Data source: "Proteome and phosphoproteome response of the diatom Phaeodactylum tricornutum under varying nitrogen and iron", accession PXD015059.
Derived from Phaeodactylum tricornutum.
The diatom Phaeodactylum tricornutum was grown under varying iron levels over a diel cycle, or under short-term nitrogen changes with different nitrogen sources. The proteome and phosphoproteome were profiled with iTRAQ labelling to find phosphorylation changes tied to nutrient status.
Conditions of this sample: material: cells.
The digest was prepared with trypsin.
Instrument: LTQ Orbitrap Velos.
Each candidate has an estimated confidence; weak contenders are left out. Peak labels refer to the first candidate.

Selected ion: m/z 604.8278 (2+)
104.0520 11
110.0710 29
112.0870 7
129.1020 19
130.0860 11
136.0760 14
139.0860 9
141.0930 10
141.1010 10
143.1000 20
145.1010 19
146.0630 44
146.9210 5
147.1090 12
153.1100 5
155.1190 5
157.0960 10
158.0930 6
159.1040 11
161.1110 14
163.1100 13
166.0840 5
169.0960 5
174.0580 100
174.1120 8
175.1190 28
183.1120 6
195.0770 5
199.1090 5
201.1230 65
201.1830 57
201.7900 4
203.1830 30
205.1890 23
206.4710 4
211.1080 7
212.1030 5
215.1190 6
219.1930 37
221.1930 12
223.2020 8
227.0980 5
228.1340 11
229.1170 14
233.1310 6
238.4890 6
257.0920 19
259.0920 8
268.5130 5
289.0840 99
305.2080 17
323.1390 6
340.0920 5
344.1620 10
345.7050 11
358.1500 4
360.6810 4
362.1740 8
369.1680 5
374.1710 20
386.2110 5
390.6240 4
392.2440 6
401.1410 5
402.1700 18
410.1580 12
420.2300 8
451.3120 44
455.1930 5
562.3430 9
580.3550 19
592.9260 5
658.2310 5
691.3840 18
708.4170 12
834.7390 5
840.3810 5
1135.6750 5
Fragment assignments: y1 451.3120, y2 580.3550, y3 708.4170, b1 174.0580, b2 289.0840, b3 402.1700, y2-H2O 562.3430, y3-NH3 691.3840, a1 146.0630, a3 374.1710, immonium M 104.0520
Call: (+42.01)-MDIVQEK(+304.21)
Conf.: 0.98
Mods: acetylation on the N-terminus and an iTRAQ 8-plex tag on K7
Formula: C45[13C]7H89N12[15N]O17S
Theoretical neutral mass: 1207.6425 Da
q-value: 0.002
From protein: Uncharacterized protein (PTTT1_LOCUS26659, A0A8J9X5L1)
Organism: Phaeodactylum tricornutum
Residues the ladder does not order: none